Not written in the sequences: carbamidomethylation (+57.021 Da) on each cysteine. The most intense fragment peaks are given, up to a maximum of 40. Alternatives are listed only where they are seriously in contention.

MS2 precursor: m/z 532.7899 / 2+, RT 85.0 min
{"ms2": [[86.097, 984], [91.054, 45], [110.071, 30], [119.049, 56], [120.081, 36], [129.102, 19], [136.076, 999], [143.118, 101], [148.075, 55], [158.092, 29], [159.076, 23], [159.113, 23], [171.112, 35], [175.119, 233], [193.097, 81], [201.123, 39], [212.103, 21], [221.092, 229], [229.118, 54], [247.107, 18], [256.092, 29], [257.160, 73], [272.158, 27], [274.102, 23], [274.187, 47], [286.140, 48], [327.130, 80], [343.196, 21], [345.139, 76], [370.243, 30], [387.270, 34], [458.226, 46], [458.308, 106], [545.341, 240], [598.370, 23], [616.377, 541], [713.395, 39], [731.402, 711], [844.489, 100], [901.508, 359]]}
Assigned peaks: 175.119 (y1+); 274.187 (y2+); 387.270 (y3+); 458.308 (y4+); 545.341 (y5+); 616.377 (y6+); 731.402 (y7+); 844.489 (y8+); 901.508 (y9+); 221.092 (b2+); 158.092 (y1-NH3+); 257.160 (y2-NH3+); 370.243 (y3-NH3+); 598.370 (y6-H2O+); 713.395 (y7-H2O+); 193.097 (a2+); 143.118 (int GI-CO); 159.076 (int AS); 171.112 (int GI); 201.123 (int ID-CO); 229.118 (int ID); 256.092 (int DAS-H2O); 272.158 (int SAI); 274.102 (int DAS); 286.140 (int GID); 343.196 (int ASAI); 345.139 (int DASA); 86.097 (imm. L/I); 136.076 (imm. Y)
Interpretation: YGIDASAIVR, confident, 99%
Share of listed intensity explained: 93%
Cleavages seen: 9 of 9

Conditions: Sample from Schistosoma mansoni. Sample details: material: male head; time: adult, 45 days after mouse infection; sex: male. Digest: trypsin.